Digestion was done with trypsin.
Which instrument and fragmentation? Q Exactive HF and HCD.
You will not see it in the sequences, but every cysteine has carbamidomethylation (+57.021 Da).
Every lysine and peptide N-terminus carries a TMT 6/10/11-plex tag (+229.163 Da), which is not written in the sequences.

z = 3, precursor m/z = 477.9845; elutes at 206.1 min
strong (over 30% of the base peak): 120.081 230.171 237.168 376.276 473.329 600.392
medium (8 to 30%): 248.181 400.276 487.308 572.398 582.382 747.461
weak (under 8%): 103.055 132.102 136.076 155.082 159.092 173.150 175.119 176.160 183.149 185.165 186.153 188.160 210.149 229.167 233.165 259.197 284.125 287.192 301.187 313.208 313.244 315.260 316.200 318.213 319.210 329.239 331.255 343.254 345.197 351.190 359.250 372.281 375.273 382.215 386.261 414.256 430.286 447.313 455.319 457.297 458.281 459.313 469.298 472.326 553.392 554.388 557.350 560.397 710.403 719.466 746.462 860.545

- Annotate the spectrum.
  - 473.329: y2
- 230.171: tag ion
- 376.276: y1
- 120.081: Imm-F
- 600.392: b4
- 237.168: y2++
- 747.461: b5
- 487.308: b3
- 572.398: y3
- 400.276: b2
- 582.382: b4-H2O
- 287.192: b1
- 719.466: a5
- 469.298: b3-H2O
- 372.281: a2
- 860.545: b6
- 359.250: y1-NH3
- 554.388: y3-H2O
- 459.313: a3
- 455.319: y2-H2O
- 259.197: a1

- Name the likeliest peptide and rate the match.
  GISLFLVPK - 0.98

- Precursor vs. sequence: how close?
  The computed m/z is 477.9828; the error is therefore +3.5 ppm.